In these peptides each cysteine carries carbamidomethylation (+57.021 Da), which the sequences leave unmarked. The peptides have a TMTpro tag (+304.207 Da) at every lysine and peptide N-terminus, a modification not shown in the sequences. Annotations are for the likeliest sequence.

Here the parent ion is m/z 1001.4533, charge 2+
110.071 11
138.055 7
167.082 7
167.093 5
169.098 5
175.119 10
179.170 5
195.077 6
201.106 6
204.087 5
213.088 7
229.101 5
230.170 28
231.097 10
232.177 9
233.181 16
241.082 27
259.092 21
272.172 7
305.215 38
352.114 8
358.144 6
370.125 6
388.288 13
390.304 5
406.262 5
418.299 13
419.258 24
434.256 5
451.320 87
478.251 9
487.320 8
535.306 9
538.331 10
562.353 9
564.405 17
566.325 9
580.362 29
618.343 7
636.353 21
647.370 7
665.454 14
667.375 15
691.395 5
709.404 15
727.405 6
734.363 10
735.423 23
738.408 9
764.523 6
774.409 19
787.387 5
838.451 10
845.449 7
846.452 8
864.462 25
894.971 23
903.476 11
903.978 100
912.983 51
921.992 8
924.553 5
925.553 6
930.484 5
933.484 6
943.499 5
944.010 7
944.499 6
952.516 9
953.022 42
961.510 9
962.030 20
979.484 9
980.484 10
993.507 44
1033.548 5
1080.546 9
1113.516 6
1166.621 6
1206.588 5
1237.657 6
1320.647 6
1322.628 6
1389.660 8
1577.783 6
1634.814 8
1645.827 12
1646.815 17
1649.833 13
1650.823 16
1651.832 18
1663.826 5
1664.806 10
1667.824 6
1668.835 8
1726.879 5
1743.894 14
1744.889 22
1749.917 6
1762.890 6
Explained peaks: y1 = 175.119 | whole tag = 305.215 | a1 = 390.304 | b1 = 418.299 | b2-98 = 487.320 | y7 = 774.409 | y8 = 845.449
Best hit: LS[Phospho]NGS[Phospho]FSAPSLTNSR (tentative, 45%) / LS[Phospho]NGSFS[Phospho]APSLTNSR (speculative, 35%) / LSNGS[Phospho]FS[Phospho]APSLTNSR (speculative, 10%)
The site of the modification is ambiguous.
Protein: Serine/threonine-protein kinase D3 (PRKD3, O94806)
Location: 40-54
Organism: Homo sapiens
Precursor neutral mass: 2000.892 Da

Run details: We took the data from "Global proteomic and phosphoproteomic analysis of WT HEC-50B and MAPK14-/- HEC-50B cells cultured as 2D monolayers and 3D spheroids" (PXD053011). Material from Homo sapiens was analysed. Experimental condition: strain: HEC-50B; material: cells; time: 12 days culture; extract: phosphopeptides (Fe-NTA enrichment); mixed conditions: wild type and MAPK14 knockout, 2D monolayer and 3D spheroid; fraction: 1. Cleaved with trypsin. Which instrument and fragmentation? Orbitrap Exploris 480 and HCD.